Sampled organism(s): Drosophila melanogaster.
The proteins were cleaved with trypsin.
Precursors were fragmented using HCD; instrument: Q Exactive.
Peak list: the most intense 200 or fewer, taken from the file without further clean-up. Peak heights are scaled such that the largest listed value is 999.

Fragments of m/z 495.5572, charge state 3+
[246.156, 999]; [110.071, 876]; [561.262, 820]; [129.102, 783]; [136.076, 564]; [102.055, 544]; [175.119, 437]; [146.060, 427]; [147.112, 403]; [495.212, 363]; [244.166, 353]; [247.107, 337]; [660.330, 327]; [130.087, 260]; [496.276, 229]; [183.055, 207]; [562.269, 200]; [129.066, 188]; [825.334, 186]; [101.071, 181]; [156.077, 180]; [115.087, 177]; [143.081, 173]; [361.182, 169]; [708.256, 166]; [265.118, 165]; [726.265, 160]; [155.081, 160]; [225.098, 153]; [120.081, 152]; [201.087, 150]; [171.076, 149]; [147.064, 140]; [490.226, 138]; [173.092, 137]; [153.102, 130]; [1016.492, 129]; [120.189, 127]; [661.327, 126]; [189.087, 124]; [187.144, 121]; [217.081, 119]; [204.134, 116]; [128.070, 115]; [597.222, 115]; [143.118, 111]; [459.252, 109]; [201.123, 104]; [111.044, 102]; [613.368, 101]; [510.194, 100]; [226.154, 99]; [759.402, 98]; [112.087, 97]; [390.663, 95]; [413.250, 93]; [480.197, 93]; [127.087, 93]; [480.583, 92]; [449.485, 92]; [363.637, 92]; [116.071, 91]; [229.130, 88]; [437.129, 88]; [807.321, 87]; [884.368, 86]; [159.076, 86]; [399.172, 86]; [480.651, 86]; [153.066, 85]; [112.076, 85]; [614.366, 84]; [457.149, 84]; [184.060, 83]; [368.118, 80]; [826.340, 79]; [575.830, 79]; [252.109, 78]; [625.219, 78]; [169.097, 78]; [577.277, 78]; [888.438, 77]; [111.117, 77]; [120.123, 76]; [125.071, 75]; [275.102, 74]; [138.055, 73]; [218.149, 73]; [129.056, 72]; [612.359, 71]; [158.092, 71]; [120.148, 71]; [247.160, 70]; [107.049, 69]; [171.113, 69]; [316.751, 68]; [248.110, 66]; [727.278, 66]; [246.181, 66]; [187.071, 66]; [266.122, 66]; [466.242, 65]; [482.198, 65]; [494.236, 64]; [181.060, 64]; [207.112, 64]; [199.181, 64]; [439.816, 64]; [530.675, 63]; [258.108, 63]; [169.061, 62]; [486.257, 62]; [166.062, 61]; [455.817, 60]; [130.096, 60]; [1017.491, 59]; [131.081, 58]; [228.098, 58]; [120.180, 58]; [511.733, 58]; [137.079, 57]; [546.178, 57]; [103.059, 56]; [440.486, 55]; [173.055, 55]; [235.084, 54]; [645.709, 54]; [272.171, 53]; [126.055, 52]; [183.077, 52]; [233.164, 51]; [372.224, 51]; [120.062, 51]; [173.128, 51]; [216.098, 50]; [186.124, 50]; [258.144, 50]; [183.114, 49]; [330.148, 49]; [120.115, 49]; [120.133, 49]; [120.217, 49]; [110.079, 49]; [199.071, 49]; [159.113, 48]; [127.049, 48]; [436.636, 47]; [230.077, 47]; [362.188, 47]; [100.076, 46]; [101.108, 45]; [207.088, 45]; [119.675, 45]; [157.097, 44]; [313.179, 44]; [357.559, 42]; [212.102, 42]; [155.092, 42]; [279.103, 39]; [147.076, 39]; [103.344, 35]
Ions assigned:
- y1 +R, 175.119
- y2 +A, 246.156
- y3 +D, 361.182
- y4 +E, 490.226
- y5 +A, 561.262
- y6 +V, 660.330
- y7 +V, 759.402
- y8 +E, 888.438
- y9 +Q, 1016.492
- y10(2+) +H, 577.277
- b2 +TD, 217.081
- b4(2+) +N[+0.9840]H, 235.084
- b5 +Q, 597.222
- b6 +E, 726.265
- b6(2+), 363.637
- b7 +V, 825.334
- y1-NH3, 158.092
- y2-NH3, 229.130
- b2-H2O, 199.071
- b6-H2O, 708.256
- b7-H2O, 807.321
- a2, 189.087
- DN[+0.9840]H internal, 368.118
- HQEV internal, 494.236
- N[+0.9840]HQE internal, 510.194
- imm. Q, 101.071
- imm. E, 102.055
- imm. H, 110.071
- imm. R-NH3, 112.087
- imm. E iso1, 103.059
- y2 iso1, 247.160
- y3 iso1, 362.188
- y5 iso1, 562.269
- b7 iso1, 826.340
- y9 iso1, 1017.491
Candidates, best first:
* TDN[+0.9840]HQEVVAEDAR: 98%
Monoisotopic mass: 1483.6539 Da
Precursor mass error: -2.8 ppm
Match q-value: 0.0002
Species: Drosophila melanogaster
Neutral mass: 1483.650 Da